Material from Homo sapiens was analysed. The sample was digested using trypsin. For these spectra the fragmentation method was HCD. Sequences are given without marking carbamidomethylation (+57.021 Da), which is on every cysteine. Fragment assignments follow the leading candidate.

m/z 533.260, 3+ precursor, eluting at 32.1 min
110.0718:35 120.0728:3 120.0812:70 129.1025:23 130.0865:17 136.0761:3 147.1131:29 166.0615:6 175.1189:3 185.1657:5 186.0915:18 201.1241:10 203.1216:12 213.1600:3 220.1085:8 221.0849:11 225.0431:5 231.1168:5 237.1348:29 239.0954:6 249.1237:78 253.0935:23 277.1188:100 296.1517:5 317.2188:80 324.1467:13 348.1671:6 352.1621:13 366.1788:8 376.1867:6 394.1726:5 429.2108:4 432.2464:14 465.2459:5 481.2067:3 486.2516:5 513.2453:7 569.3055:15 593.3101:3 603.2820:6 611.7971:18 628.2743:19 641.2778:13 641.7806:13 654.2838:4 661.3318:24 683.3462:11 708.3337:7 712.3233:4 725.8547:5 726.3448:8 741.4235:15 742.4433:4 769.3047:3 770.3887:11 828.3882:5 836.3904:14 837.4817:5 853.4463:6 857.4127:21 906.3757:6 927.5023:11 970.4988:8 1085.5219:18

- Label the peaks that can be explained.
  b2 (277.1188), y3 (317.2188), a2 (249.1237), immonium F (120.0812), immonium H (110.0718), y1 (147.1131), internal VH (237.1348), y12^2+ (661.3318), internal HD (253.0935), y1-18 (129.1025), y8 (857.4127), b5 (628.2743), y10 (1085.5219), y11^2+ (611.7971), y1-17 (130.0865), y5 (569.3055), y4 (432.2464), b11^2+ M+1 (641.7806), b11^2+ (641.2778), internal VHD (352.1621), y7 (770.3887), y6 (683.3462), internal IS (201.1241), y9 (970.4988), internal EVH (366.1788), b4 (513.2453), b3 (376.1867), y11-17^2+ (603.2820), internal EVH-18 (348.1671), y13^2+ (725.8547), internal VHDI (465.2459), b7 (828.3882), y8^2+ (429.2108), internal EVHD (481.2067)

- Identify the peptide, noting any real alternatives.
  #1 FEVHDISSNHN(+0.98)GLK (99%)

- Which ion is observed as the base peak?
  The identity of the m/z 277.1188 peak is b2: the first 2 residues (FE), charge 1+.

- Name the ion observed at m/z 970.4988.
  The signal at m/z 970.4988 is annotated y9: the last 9 residues (ISSNHNGLK), charge 1+.

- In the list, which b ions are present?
  b2, b3, b4, b5, b7 and b11.

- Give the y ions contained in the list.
  y1, y3, y4, y5, y6, y7, y8, y9, y10, y11, y12 and y13.